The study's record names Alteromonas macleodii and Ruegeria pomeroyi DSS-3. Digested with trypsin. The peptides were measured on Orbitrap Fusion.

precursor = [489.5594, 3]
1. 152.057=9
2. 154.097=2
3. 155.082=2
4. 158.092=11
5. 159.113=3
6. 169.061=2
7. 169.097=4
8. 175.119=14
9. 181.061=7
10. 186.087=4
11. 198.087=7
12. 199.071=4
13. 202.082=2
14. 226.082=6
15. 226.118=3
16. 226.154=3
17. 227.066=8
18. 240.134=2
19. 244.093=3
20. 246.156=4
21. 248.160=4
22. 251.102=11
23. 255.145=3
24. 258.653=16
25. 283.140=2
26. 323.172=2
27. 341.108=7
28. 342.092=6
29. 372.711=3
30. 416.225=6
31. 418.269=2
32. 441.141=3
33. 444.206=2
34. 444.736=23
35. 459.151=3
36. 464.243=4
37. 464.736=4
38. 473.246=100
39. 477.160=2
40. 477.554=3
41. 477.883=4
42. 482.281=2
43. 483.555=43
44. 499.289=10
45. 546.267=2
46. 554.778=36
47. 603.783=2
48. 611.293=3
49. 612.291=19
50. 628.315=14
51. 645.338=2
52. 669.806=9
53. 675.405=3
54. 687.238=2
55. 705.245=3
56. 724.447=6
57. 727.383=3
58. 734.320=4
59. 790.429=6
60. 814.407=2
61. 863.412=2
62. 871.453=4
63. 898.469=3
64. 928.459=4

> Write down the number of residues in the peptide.
It has 13 residues.

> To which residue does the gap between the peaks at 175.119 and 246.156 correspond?
The gap comes to 71.037. The residue that fits is alanine (A), residue mass 71.037.

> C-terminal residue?
That is arginine (R).

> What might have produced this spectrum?
QDDYGGSVENRAR
Confidence: secure

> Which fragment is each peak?
158.092  y1-NH3
175.119  y1
202.082  internal-GGS
226.082  b2-H2O
227.066  b2-NH3
244.093  b2
246.156  y2
258.653  y4++
323.172  y5++
341.108  b3-H2O
342.092  b3-NH3
372.711  y6++
416.225  y7++
444.736  y8++
464.243  y9-H2O++
464.736  y9-NH3++
473.246  y9++
483.555  parent-H2O+++
546.267  y10-NH3++
554.778  y10++
603.783  y11-NH3++
612.291  y11++
628.315  y5-NH3
645.338  y5
669.806  y12++
705.245  b7-H2O
727.383  y6-NH3
928.459  y9-NH3

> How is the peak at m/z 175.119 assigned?
The annotation at m/z 175.119 is y1, which stands for the last residue (R), charge 1+.

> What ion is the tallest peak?
It is y9++ at m/z 473.246: the last 9 residues (GGSVENRAR), charge 2+.